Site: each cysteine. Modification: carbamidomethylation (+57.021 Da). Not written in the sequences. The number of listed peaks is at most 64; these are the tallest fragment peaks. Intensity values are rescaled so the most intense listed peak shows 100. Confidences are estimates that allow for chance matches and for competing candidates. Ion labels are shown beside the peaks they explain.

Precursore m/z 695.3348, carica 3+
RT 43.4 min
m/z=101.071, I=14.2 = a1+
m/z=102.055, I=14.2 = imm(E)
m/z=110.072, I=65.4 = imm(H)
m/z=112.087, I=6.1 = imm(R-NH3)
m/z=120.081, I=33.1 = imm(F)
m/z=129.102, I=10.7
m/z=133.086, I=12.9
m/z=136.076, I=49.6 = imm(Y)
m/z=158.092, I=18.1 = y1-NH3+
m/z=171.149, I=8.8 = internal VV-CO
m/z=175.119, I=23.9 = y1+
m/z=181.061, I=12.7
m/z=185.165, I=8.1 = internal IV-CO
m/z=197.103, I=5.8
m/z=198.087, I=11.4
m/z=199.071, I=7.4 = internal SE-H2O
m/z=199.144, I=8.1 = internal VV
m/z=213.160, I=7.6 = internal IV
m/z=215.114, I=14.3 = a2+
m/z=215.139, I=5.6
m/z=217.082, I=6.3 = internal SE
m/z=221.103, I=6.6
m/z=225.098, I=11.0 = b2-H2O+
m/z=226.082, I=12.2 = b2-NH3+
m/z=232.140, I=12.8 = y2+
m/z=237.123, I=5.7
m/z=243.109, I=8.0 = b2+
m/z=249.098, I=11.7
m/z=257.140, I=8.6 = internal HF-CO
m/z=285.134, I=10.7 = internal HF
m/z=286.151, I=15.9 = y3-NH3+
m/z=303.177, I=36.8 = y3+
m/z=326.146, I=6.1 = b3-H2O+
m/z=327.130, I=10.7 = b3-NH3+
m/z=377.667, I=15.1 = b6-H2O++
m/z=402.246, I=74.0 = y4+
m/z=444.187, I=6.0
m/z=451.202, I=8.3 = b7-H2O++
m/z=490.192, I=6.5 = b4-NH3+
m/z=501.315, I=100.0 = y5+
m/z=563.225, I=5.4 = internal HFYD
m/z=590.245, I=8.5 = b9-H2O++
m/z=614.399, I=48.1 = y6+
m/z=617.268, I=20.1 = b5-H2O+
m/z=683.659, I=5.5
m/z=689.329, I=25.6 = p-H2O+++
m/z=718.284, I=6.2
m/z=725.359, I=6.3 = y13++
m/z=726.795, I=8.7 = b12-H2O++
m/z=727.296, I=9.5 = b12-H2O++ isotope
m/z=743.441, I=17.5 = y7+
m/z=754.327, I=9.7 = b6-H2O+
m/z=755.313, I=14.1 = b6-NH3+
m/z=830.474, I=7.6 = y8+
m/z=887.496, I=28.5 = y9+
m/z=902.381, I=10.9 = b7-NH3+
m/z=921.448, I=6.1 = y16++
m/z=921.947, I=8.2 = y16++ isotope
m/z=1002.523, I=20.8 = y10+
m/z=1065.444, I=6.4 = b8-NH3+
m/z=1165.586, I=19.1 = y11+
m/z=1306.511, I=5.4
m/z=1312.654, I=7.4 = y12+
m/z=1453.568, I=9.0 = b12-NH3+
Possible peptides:
* QNTYQHFYDGSEIVVAGR (prob. 99%)
Calculated mass: 2082.9759 Da; Intensity explained: 90%; Protein match: Inter-alpha-trypsin inhibitor heavy chain H3 (ITIH3, Q06033); Location: 489-506; Organism: Homo sapiens; Observed mass: 2082.983 Da

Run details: The sample originates from Homo sapiens. Recorded for this sample: material: plasma; extract: strong anion exchange eluate, 0.8 M NaCl, chondroitinase ABC; method: Q Exactive, HCD. The spectra were recorded with HCD fragmentation.